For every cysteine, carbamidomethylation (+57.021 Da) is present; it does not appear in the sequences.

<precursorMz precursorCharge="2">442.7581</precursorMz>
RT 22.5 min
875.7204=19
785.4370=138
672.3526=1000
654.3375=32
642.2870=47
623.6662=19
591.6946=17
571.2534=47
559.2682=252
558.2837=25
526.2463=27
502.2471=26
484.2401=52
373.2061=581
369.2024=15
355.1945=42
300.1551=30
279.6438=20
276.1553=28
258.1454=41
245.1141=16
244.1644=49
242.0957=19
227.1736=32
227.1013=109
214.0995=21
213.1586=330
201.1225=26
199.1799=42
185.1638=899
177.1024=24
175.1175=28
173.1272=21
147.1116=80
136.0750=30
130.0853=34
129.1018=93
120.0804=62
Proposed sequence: VILGEPEK
Probability: 99%
Alternative assignments: none found
Mods: none; Theoretical neutral mass: 883.5015 Da; Precursor mass error: +0.2 ppm; Backbone bonds with an ion: 7 of 7; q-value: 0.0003; From protein: Amine oxidase domain-containing protein (glf-1, G5ECS4); Location: 457-464; Taxon: Caenorhabditis elegans; Observed mass: 883.502 Da
Matched peaks: {"y(1)-H2O": 129.1018, "y(1)-NH3": 130.0853, "y(1)": 147.1116, "a(2)": 185.1638, "internal-IL-CO": 199.1799, "b(2)": 213.1586, "internal-EP": 227.1013, "internal-IL": 227.1736, "y(2)-H2O": 258.1454, "y(2)": 276.1553, "internal-LGE": 300.1551, "y(3)-H2O": 355.1945, "y(3)": 373.2061, "y(4)-H2O": 484.2401, "y(4)": 502.2471, "y(5)": 559.2682, "y(6)-H2O": 654.3375, "y(6)": 672.3526, "y(7)": 785.4370}

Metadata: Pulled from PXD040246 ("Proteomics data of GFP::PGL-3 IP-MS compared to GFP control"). The sample derives from Caenorhabditis elegans. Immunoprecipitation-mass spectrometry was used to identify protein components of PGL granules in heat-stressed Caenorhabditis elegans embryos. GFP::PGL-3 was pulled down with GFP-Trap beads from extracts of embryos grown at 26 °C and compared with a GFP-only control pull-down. Enzymatic digestion was performed using trypsin. Instrument = Orbitrap Exploris 480; fragmentation = HCD.